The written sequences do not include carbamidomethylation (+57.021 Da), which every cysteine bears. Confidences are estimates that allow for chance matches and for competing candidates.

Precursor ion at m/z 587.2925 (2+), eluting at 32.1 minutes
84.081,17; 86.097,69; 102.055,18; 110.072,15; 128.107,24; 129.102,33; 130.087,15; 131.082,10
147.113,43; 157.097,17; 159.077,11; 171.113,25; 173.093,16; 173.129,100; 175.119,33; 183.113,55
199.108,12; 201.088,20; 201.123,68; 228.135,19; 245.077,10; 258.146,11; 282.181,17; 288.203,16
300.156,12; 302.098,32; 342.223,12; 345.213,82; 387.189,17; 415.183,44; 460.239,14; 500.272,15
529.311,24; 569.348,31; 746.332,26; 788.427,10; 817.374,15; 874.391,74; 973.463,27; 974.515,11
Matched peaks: 147.113 [y1+ +K] | 345.213 [y3+ +PT] | 460.239 [y4+ +D] | 746.332 [y7+ +GND] | 817.374 [y8+ +A] | 874.391 [y9+ +G] | 973.463 [y10+ +V] | 201.123 [b2+ +VT] | 129.102 [y1-H2O+] | 130.087 [y1-NH3+] | 183.113 [b2-H2O+] | 282.181 [b3-H2O+] | 173.129 [a2+] | 157.097 [internal VG] | 171.113 [internal PT-CO] | 199.108 [internal PT] | 228.135 [internal VGA] | 258.146 [internal TVG] | 84.081 [imm K-NH3]
Top hit: VTVGAGNDDPTK 99%
Chemical formula: C48H80N14O20 | Error: +2.7 ppm | Intensity explained: 60% | Bond coverage: 7 of 11 | Organism: Caenorhabditis elegans | Neutral mass: 1172.570 Da | Order not fixed by the main ion series: V1-T2, G6-D8, P10-T11

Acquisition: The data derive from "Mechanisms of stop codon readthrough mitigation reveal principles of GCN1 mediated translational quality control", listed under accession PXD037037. The study's record names Caenorhabditis elegans and Homo sapiens. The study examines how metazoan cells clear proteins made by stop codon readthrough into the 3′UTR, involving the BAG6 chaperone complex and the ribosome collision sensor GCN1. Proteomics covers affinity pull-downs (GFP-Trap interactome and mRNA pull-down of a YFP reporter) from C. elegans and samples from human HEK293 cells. Proteins were cut into peptides with trypsin. The measurements used Q Exactive HF as the mass spectrometer and HCD for fragmentation.